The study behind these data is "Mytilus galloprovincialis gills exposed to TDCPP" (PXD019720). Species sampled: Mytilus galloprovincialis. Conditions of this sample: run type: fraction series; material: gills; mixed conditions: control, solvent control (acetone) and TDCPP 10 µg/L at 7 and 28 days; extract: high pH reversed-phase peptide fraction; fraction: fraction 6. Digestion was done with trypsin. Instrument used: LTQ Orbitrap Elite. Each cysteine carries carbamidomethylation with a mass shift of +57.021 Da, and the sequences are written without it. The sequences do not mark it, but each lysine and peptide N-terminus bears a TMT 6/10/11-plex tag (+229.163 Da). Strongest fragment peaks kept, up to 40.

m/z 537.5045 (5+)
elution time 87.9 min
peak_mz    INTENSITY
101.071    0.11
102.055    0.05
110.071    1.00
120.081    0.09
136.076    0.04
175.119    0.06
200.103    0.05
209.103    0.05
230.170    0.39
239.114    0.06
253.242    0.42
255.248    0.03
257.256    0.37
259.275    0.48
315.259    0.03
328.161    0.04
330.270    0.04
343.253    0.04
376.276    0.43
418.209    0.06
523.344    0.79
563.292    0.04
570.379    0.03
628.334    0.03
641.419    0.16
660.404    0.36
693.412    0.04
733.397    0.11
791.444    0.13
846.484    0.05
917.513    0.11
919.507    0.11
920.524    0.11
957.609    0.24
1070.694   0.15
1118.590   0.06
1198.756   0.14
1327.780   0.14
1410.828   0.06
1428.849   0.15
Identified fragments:
- 376.276: y1
- 523.344: y2
- 660.404: y3
- 791.444: y4
- 919.507: y5
- 1118.590: y7
- 628.334: y8++
- 957.609: b4
- 1070.694: b5
- 1198.756: b6
- 1428.849: b8
- 1410.828: b8-H2O
- 200.103: AQ internal
- 209.103: HA internal
- 239.114: TH internal
- 328.161: AQQ internal
- 101.071: immonium Q
- 102.055: immonium E
- 110.071: immonium H
- 120.081: immonium F
- 230.170: cleaved tag
Match: QKLELQETHAQQMHFK
Confidence in the match: 0.99
Lower-ranked matches: none
Elemental formula: C111[13C]12H198N29[15N]3O32S | Share of listed intensity explained: 66% | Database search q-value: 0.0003 | Protein: Meiosis-specific nuclear structural protein 1 (MGAL_10B002829, A0A8B6FQY4) | Residues: 381-396 | Species: Mytilus galloprovincialis | Observed mass: 2682.486 Da